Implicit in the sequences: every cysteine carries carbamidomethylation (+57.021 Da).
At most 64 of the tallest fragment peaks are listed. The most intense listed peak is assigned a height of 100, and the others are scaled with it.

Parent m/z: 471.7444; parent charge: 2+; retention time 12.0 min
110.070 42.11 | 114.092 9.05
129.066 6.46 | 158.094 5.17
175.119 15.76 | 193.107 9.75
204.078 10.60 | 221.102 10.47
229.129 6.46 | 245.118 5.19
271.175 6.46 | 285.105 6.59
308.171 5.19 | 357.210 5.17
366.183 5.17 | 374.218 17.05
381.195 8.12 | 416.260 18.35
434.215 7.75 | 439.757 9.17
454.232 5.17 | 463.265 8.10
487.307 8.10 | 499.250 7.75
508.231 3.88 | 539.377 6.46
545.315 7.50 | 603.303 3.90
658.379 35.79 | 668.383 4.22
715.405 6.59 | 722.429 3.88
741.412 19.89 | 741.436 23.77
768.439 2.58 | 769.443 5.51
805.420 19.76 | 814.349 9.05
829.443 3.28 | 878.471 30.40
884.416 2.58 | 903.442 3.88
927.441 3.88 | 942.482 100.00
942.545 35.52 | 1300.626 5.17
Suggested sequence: HM[Oxidation]LEQLR
Confidence: 99%
PTMs: oxidation on M2 | Chemical formula: C39H67N13O12S | Mass error: -1.1 ppm | Matched intensity: 46% | Cleavages seen: 5 of 6 | Neutral mass: 941.474 Da | Order taken from the database: Q5-L6
Interpreted peaks: 942.482 = precursor; 110.070 = immonium H; 658.379 = y5; 805.420 = y6; 416.260 = y3; 175.119 = y1; 221.102 = b2-64; 545.315 = y4; 285.105 = b2; 271.175 = y2-17; 158.094 = y1-17

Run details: The sample: organism: Mycobacterium bovis BCG; medium: Sauton medium; extract: SDS-PAGE gel band, in-gel trypsin digest. Proteolysis was carried out with trypsin. Acquisition instrument: TripleTOF 5600.